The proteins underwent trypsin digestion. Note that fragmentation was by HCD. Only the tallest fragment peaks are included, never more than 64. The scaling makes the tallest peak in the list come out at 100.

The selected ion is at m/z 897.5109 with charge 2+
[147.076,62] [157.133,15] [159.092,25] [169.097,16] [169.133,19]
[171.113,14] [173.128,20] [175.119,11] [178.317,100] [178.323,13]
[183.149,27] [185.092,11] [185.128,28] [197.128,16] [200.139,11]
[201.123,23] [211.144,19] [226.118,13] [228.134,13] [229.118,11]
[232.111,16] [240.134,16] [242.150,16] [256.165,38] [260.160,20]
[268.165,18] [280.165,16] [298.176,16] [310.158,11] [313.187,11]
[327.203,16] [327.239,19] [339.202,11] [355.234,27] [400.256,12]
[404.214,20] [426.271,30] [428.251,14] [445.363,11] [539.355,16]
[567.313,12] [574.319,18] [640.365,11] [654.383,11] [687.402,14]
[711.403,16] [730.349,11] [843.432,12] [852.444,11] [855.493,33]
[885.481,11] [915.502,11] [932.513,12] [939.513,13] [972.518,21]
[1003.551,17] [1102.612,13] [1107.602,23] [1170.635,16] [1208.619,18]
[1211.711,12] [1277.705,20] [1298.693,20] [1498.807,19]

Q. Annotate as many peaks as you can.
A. y1 at 147.08, y2 at 260.16, y4 at 404.21, y6 at 574.32, y7 at 687.40, y9 at 855.49, b2 at 185.13, b3 at 256.17, b4 at 355.23, b5 at 426.27, b6 at 539.36, b7 at 654.38, b8 at 711.40, b10 at 939.51, b12 at 1107.60, b14 at 1277.71, y2-H2O at 242.15, a2 at 157.13, a4 at 327.24, int(PALG) at 339.20

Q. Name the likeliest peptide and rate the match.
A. ALAVALDGIDPALGLSGLQ
How sure: high
Could also be: none found

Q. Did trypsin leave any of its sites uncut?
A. None were missed.